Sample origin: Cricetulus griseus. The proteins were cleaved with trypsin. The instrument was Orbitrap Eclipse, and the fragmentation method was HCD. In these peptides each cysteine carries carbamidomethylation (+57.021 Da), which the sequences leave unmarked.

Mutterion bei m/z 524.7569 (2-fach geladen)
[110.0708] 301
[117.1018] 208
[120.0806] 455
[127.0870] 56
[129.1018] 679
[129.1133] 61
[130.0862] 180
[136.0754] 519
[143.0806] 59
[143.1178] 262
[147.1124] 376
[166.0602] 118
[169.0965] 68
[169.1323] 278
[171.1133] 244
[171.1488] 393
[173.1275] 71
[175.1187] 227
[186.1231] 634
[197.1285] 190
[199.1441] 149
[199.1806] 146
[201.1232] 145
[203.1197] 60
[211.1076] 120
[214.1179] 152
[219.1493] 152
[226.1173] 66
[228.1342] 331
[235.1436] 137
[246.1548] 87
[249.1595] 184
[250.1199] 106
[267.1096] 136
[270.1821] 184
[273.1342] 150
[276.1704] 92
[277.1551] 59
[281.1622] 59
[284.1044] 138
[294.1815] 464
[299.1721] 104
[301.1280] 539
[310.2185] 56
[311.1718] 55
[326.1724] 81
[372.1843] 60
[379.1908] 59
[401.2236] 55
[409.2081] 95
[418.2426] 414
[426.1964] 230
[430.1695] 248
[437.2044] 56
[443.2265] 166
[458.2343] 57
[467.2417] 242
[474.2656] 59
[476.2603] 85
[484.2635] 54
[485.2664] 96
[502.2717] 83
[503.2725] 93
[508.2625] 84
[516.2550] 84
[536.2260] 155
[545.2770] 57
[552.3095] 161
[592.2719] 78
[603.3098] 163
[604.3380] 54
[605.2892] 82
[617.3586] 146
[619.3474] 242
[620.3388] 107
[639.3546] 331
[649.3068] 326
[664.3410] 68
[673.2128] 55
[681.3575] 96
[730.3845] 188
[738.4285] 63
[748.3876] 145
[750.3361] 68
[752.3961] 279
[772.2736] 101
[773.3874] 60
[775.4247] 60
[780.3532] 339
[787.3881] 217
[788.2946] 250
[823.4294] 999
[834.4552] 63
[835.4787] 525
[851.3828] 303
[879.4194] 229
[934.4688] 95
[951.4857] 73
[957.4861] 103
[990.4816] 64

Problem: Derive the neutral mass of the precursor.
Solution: The value is 1047.499 Da, the product of (m/z − 1.00728) and 2.

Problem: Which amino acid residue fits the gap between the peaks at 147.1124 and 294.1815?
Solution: The observed gap, 147.0691, agrees with the residue mass of phenylalanine (F), 147.0684.

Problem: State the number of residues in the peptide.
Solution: 8 amino acid residues.

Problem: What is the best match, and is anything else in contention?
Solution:
#1 YHEPIDFK, highly likely
#2 YHEPLDFK, less likely

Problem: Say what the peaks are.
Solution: {"y1": 147.1124, "y2": 294.1815, "y3": 409.2081, "y5": 619.3474, "y6": 748.3876, "y7^2": 443.2265, "b2": 301.1280, "b3": 430.1695, "y1-H2O": 129.1018, "y1-NH3": 130.0862, "y2-H2O": 276.1704, "y2-NH3": 277.1551, "y6-H2O": 730.3845, "a2": 273.1342, "internal PID": 326.1724, "imm H": 110.0708, "imm F": 120.0806, "imm Y": 136.0754}
Further peaks fit a co-eluting peptide: AVVMISCNR (2+, m/z 525.26): b2 171.1133, y1 175.1187, b3 270.1821, b4 401.2236, y4 536.2260, y5 649.3068, y6 780.3532, y7 879.4194